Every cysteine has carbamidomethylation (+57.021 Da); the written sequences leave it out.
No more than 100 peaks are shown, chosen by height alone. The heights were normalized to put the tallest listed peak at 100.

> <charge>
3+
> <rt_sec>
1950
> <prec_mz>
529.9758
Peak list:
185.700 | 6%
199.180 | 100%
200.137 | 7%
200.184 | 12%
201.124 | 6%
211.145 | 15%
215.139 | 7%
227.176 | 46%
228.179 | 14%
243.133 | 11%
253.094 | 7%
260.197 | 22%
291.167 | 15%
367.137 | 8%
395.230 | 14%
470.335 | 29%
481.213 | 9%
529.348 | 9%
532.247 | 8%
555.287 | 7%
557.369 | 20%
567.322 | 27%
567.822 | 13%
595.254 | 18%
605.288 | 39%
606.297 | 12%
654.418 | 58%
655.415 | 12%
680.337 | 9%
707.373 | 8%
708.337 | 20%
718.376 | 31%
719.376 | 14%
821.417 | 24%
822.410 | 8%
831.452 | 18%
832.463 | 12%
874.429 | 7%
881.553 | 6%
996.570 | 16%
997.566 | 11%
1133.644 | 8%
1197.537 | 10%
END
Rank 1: IIEVHDNIPSPIIK
How sure: 99%
Elemental formula: C73H122N18O21
Calculated monoisotopic mass: 1586.9032 Da
Bond coverage: 9 of 13
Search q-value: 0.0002
Precursor neutral mass: 1586.906 Da
Matched peaks: 199.180 [a2+], 654.418 [y6+], 227.176 [b2+], 470.335 [y4+], 567.322 [y10++], 821.417 [b7+], 260.197 [y2+], 557.369 [y5+], 996.570 [y9+], 211.145 [internal IP], 228.179 [b2+ iso1], 395.230 [internal IPSP], 567.822 [y10++ iso1], 655.415 [y6+ iso1], 200.184 [a2+ iso1], 243.133 [internal IE], 997.566 [y9+ iso1], 1133.644 [y10+], 367.137 [internal HDN], 707.373 [b6+], 215.139 [internal IE-CO], 253.094 [internal HD], 881.553 [y8+]

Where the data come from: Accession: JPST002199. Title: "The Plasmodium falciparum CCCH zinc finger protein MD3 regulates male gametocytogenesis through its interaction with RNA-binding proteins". Sample conditions: organism: Plasmodium falciparum. Peptides were produced with trypsin as the protease. Ions fragmented via HCD.